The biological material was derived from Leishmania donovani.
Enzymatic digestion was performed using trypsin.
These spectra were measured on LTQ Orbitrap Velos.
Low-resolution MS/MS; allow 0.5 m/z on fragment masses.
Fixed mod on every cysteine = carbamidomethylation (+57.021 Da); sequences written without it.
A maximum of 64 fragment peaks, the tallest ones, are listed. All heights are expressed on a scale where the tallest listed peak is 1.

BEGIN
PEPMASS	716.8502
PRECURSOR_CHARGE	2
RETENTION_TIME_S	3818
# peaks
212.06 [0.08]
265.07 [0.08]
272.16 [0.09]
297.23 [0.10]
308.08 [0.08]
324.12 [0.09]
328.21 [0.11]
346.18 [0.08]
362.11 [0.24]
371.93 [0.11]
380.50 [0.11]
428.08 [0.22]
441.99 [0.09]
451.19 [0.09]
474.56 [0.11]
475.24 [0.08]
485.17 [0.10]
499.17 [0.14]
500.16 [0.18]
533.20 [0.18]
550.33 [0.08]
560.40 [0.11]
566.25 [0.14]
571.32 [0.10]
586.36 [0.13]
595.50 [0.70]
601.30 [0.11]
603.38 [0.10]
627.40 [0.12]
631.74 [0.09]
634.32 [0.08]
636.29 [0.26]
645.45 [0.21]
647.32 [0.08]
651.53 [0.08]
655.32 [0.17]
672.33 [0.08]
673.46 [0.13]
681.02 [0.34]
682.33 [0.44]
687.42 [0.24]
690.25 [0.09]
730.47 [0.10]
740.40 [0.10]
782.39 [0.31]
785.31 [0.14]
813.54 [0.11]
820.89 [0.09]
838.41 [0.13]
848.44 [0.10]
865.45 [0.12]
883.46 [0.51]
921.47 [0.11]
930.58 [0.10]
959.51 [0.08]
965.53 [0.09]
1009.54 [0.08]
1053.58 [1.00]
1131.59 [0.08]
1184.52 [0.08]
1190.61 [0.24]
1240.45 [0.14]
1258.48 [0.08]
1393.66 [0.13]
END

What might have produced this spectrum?
NQHGLTSEDYIR [99%]

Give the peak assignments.
1053.58 [y9] | 883.46 [y7] | 782.39 [y6] | 1190.61 [y10] | 362.11 [b3-18] | 533.20 [b5-17] | 566.25 [y4] | 865.45 [y7-18] | 451.19 [y3] | 634.32 [b6-17] | 1258.48 [b11] | 550.33 [b5]

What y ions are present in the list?
y3, y4, y6, y7, y9 and y10.